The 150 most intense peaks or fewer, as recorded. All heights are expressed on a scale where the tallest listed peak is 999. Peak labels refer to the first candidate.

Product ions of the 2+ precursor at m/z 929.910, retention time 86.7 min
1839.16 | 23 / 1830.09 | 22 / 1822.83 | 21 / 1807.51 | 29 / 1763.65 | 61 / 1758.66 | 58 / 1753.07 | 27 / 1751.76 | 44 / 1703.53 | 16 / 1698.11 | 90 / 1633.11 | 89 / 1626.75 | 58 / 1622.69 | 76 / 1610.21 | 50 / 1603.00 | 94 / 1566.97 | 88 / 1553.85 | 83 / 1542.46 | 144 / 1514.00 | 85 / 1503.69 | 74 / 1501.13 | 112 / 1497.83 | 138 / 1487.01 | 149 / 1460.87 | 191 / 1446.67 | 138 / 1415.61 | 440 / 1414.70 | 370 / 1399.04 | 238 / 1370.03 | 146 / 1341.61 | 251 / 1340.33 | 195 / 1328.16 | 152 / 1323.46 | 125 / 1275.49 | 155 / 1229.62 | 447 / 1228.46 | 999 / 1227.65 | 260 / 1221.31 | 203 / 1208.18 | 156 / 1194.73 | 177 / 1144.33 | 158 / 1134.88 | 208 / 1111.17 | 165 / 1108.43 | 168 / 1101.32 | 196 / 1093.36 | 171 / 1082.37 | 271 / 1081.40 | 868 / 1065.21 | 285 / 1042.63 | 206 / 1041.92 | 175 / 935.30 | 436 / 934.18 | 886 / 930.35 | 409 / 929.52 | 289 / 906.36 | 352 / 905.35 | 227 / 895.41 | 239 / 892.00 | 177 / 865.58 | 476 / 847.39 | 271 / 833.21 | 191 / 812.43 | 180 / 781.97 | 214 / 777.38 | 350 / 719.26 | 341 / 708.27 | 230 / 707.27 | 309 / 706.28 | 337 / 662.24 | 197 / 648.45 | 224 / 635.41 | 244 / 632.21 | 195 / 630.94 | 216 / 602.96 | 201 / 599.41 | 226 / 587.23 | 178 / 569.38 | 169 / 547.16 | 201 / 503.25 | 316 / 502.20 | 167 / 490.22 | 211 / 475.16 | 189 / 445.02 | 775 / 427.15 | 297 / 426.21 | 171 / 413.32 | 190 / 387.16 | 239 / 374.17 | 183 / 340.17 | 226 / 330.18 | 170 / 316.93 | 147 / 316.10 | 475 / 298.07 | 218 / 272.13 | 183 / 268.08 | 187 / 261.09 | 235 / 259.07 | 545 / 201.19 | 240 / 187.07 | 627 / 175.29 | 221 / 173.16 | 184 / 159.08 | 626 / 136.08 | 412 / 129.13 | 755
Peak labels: 261.09 is y2 +NK | 374.17 is y3 +L | 503.25 is y4 +E | 632.21 is y5 +E | 719.26 is y6 +S | 847.39 is y7 +Q | 934.18 is y8 +S | 1081.40 is y9 +F | 1228.46 is y10 +F | 1414.70 is y11 +W | 187.07 is b2 +DA | 316.10 is b3 +E | 445.02 is b4 +E | 630.94 is b5 +W | 129.13 is y1-18 | 298.07 is b3-18 | 427.15 is b4-18 | 935.30 is y8 iso1 | 1082.37 is y9 iso1 | 1229.62 is y10 iso1
Leading candidate: DAEEWFFSQSEELNK, probability 0.99
Mods: none
Elemental formula: C83H115N19O30
Monoisotopic mass: 1857.8057 Da
Matched intensity: 36%
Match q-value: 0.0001
Measured neutral mass: 1857.805 Da

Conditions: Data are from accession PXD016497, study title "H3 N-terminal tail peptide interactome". The sample analysed here came from Xenopus laevis. The study asks why the histone variant H3.3, and in particular its serine 31, is required for Xenopus gastrulation. Biotinylated H3.3 N-terminal tail peptides (wild type, S31A, phospho-mimic S31D) were used as baits in pull-downs from interphase or mitotic Xenopus egg extracts to identify proteins attracted or repelled by the S31 change. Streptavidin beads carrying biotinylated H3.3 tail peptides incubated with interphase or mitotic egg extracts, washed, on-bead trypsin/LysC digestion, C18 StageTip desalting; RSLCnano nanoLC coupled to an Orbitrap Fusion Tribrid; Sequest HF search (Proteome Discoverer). Recorded for this sample: material: egg extract; extract: biotinylated H3.3 N-terminal tail peptide pull-down, streptavidin beads. Digestion: trypsin. The fragmentation method was HCD. Fragment tolerance: 0.5 m/z.